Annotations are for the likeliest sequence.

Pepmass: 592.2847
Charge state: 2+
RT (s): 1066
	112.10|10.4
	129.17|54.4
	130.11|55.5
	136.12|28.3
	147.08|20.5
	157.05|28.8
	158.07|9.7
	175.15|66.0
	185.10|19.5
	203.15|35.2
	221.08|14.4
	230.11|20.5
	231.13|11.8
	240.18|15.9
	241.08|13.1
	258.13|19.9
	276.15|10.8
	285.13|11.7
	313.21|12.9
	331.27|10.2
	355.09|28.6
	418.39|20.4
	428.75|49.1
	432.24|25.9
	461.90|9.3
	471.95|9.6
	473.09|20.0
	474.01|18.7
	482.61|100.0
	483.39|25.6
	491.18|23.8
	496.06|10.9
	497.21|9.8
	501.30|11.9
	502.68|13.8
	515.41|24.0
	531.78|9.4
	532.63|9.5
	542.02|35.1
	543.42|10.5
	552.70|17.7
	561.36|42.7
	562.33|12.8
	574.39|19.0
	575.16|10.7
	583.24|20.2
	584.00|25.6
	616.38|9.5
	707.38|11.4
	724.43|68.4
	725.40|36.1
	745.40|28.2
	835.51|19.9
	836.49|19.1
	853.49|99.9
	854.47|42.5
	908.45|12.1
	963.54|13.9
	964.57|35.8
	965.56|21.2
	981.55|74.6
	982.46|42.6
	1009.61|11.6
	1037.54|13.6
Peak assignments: 129.17 = y1-18 | 130.11 = y1-17 | 136.12 = imm. Y | 147.08 = y1 | 175.15 = a2 | 185.10 = b2-18 | 203.15 = b2 | 276.15 = y2 | 313.21 = b3-18 | 331.27 = b3 | 432.24 = y3 | 542.02 = y8^2 | 561.36 = y4 | 562.33 = y4 13C | 583.24 = precursor-18^2 | 707.38 = y5-17 | 724.43 = y5 | 725.40 = y5 13C | 853.49 = y6 | 854.47 = y6 13C | 908.45 = b7 | 963.54 = y7-18 | 981.55 = y7 | 982.46 = y7 13C | 1037.54 = b8
Hits:
* TTQEYEREK, probability 0.99
Elemental formula: C49H78N14O20
Calculated mass: 1182.5517 Da
Error: +2.7 ppm
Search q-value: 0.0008
Protein: CAAX prenyl protease (Tb09.211.0680, Q38E89)
Location: 55-63
Organism: Trypanosoma brucei
Measured neutral mass: 1182.555 Da
Order not shown by the fragments: none

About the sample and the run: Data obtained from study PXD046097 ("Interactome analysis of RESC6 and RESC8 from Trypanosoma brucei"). The sample under study is from Trypanosoma brucei. Conditions of this sample: strain: procyclic form 29-13; material: mitochondrial extract; extract: streptavidin pulldown of biotinylated proteins; genotype: RESC8-TurboID, RESC14 RNAi. The proteins were cleaved with trypsin. Peptides were fragmented with HCD and the spectra were recorded on Orbitrap Fusion Lumos. MS2 resolution: low (0.5 m/z tolerance).